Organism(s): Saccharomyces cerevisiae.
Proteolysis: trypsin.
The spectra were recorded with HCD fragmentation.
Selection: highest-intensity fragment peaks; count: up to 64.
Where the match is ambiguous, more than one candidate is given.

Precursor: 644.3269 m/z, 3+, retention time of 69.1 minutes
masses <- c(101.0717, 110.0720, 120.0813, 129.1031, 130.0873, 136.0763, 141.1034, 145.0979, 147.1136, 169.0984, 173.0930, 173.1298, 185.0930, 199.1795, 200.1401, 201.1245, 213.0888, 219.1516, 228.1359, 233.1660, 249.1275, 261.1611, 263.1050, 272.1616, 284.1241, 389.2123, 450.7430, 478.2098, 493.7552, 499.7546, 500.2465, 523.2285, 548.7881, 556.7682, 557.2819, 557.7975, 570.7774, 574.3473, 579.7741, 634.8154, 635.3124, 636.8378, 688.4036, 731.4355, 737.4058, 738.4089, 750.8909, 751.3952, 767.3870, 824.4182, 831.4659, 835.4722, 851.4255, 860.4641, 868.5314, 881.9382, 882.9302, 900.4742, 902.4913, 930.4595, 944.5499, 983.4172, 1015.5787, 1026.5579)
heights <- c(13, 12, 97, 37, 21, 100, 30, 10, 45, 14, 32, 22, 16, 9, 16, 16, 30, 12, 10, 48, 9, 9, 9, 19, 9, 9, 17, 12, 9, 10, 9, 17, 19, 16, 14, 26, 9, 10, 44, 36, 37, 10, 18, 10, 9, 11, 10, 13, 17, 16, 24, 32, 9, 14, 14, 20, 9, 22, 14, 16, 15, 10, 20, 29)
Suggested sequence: APDFVESNTIFNLNTVK with a sodium ion in place of a proton (+21.982 Da); the site is not settled (confidence 0.90)
Protein: Cytochrome c oxidase subunit 1 (COX1, P00401)
Location: 494-510
Annotation:
120.0813	imm(F)
129.1031	y1-18
130.0873	y1-17
141.1034	a2
147.1136	y1
169.0984	b2
284.1241	b3
688.4036	y6
750.8909	y13^2
751.3952	y13^2+i
824.4182	y14^2
835.4722	y7
881.9382	y15^2
930.4595	y16^2
983.4172	b9